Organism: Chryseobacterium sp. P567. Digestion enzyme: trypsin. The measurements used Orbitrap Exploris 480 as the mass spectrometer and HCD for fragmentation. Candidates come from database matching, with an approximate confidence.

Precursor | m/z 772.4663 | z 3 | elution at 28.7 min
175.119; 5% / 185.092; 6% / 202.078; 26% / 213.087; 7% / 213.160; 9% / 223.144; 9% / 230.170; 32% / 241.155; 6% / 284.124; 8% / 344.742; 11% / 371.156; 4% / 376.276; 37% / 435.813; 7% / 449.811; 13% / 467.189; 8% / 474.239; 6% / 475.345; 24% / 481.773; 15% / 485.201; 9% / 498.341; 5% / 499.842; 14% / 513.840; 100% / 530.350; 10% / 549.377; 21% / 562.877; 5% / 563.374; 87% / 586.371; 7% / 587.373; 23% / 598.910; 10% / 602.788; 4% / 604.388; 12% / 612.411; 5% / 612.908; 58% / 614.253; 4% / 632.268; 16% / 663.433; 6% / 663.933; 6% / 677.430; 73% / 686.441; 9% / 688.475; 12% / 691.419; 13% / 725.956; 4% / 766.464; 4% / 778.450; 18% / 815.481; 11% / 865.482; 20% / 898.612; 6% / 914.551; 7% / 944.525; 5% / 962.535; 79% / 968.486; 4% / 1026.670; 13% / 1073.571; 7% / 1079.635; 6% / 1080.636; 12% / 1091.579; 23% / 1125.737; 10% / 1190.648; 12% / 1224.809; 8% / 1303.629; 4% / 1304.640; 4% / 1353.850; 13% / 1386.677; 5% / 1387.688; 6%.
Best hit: [TMT6plex]-TK[TMT6plex]PLQVVEPSSSEVK[TMT6plex]
Conf.: 99%
Lower-ranked matches: none close
Mods: a TMT 6/10/11-plex tag on the N-terminus, a TMT 6/10/11-plex tag on K2 and a TMT 6/10/11-plex tag on K15
Explained intensity: 71%
Backbone bonds with an ion: 12 of 14
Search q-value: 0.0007
Measured neutral mass: 2314.377 Da
Order not fixed by the main ion series: T1-K2, P3-L4
Matched peaks:
b5²⁺ 513.840
b6²⁺ 563.374
y7 962.535
b8²⁺ 677.430
b7²⁺ 612.908
y1 376.276
intact tag 230.170
y2 475.345
y8 1091.579
y6 865.482
y5 778.450
y7²⁺ 481.773
b4²⁺ 449.811
y4 691.419
b5 1026.670
b8 1353.850
y3 604.388
b2 688.475
y9 1190.648
b2²⁺ 344.742
b6 1125.737
b7 1224.809
y3-H2O 586.371
y8-H2O 1073.571
internal PS 185.092
b4 898.612
y7-H2O 944.525
prec-H2O³⁺ 766.464
b9²⁺ 725.956